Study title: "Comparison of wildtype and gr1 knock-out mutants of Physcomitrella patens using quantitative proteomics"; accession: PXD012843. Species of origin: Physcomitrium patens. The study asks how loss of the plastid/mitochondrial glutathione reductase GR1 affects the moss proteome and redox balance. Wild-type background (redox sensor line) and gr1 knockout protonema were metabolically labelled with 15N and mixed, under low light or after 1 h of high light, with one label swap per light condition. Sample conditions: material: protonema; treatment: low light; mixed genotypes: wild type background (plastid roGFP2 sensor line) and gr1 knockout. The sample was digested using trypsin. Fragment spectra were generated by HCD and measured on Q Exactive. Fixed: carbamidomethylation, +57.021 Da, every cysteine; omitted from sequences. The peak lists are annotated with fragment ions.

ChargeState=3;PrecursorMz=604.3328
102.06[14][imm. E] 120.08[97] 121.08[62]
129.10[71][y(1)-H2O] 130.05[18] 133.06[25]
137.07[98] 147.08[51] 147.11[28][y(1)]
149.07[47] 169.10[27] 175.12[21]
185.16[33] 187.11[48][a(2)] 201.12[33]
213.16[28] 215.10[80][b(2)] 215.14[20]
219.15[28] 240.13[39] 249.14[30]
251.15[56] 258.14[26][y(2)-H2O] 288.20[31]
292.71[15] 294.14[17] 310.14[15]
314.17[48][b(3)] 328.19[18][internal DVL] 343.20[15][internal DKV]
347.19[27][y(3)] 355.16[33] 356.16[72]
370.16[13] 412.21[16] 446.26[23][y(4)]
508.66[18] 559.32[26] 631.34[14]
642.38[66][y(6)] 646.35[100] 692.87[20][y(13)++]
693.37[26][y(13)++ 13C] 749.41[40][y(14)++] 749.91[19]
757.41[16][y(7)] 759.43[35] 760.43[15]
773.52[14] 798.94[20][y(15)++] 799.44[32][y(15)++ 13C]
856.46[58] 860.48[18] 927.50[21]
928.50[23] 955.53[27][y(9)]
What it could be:
#1 VDVLADDKVVDPVVAEK [secure, 99%]
Calculated mass: 1809.9724 Da
Explained intensity: 33%
Cleavages seen: 9 of 16
Protein: GS catalytic domain-containing protein (LOC112282347, A0A2K1LAP0)
Precursor neutral mass: 1809.977 Da
Order not shown by the fragments: V1-D2, A5-K8, P12-V13, A15-E16